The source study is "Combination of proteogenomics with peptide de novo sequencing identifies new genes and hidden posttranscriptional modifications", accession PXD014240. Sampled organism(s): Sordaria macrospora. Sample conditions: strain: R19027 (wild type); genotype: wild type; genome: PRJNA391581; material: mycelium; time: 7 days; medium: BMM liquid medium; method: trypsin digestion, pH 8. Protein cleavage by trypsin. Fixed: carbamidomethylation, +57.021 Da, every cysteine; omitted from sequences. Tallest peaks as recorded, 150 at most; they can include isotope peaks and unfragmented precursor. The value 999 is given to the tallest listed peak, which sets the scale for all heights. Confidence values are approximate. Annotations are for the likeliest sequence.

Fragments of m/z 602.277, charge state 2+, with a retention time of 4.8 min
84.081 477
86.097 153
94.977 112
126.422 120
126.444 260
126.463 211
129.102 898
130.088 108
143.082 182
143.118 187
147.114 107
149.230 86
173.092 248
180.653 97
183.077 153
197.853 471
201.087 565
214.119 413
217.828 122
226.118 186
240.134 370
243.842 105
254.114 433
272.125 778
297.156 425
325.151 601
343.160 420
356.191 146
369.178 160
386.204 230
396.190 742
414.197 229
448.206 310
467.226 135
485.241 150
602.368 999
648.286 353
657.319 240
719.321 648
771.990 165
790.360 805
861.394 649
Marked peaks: y4+ 448.21; y6+ 648.29; y7+ 719.32; y8+ 790.36; y9+ 861.39; b2+ 201.09; b3+ 272.13; b4+ 343.16; b5+ 414.20; b6+ 485.24; b2-H2O+ 183.08; b3-H2O+ 254.11; b4-H2O+ 325.15; b5-H2O+ 396.19; b6-H2O+ 467.23; a2+ 173.09; a5+ 386.20; int(AA) 143.08; int(AAA) 214.12; Imm-K-NH3 84.08
Peptide matches: {"EAAAAAAAEKGED": 0.99}
Mods: none
Monoisotopic mass: 1202.5415 Da
Intensity explained: 60%
Bonds covered: 7 of 12
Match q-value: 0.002
Source protein: RanBD1 domain-containing protein (SMACR_01879, A0A8S8ZYP0)
Residues: 67-79
Organism: Sordaria macrospora
Neutral mass: 1202.539 Da
Residues whose order the peaks leave open: E1-A2, A8-E9, K10-D13